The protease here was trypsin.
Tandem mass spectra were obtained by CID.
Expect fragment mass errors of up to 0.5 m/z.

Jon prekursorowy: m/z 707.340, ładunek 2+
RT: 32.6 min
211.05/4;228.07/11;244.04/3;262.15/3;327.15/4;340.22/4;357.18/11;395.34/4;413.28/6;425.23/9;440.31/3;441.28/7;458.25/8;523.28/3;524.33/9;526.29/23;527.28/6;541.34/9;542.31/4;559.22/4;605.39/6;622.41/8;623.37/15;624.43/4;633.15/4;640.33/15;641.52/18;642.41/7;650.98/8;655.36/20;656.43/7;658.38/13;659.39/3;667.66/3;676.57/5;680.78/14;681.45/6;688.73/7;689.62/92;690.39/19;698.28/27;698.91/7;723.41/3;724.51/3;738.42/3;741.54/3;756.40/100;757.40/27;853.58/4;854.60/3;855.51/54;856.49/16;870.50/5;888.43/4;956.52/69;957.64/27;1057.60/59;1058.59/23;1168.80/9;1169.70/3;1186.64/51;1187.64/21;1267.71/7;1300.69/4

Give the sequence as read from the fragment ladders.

The 2+ precursor at m/z 707.340 corresponds to a neutral mass of 1412.665 Da.

For the y series, read from the C-terminus and start from water plus a proton (19.018):
y2 262.15: +243.13 = maybe D + K/Q, or E + N, or G + W, or R + S; order not shown
y3 425.23: +163.08 = Y
y4 526.29: +101.06 = T
y5 655.36: +129.07 = E
y6 756.40: +101.04 = T
y7 855.51: +99.11 = V
y8 956.52: +101.01 = T
y9 1057.60: +101.08 = T
y10 1186.64: +129.04 = E
y11 1300.69: +114.05 = N
Delta mass, final y ion to intact peptide (MH+): 112.98 = L/I

Series: b; read from: N-terminus; start: a proton (1.007):
b2 228.07: +227.06 = maybe A + R, or K/Q + V, or L/I + N; order not shown
b3 357.18: +129.11 = E
b4 458.25: +101.07 = T
b5 559.22: +100.97 = T
b6 658.38: +99.16 = V
b8 888.43: +230.05 = maybe D + D, or E + T, or M + V; order not shown
b? 1267.71: +379.28 = a stretch of undetermined residues
From the last b ion to the whole peptide (MH+, less water): 127.95 = K/Q

Given the precursor mass, the b ion at 1267.71 and the y ion at 262.15 break bonds that are 115.18 apart: D

The peptide in the match is LNETTVTETYDK, at 1412.667 Da by calculation. Caveat: nothing in these steps tells L from I or K from Q.

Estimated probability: 99%
Peak identities:
211.05: b2-NH3
228.07: b2
262.15: y2
340.22: b3-NH3
357.18: b3
425.23: y3
440.31: b4-H2O
441.28: b4-NH3
458.25: b4
526.29: y4
527.28: y4 13C
541.34: b5-H2O
559.22: b5
640.33: b6-H2O
650.98: y11++
655.36: y5
656.43: y5 13C
658.38: b6
659.39: b6 13C
698.28: p-H2O++
738.42: y6-H2O
741.54: b7-H2O
756.40: y6
757.40: y6 13C
855.51: y7
856.49: y7 13C
870.50: b8-H2O
888.43: b8
956.52: y8
957.64: y8 13C
1057.60: y9
1058.59: y9 13C
1186.64: y10
1187.64: y10 13C
1267.71: b11
1300.69: y11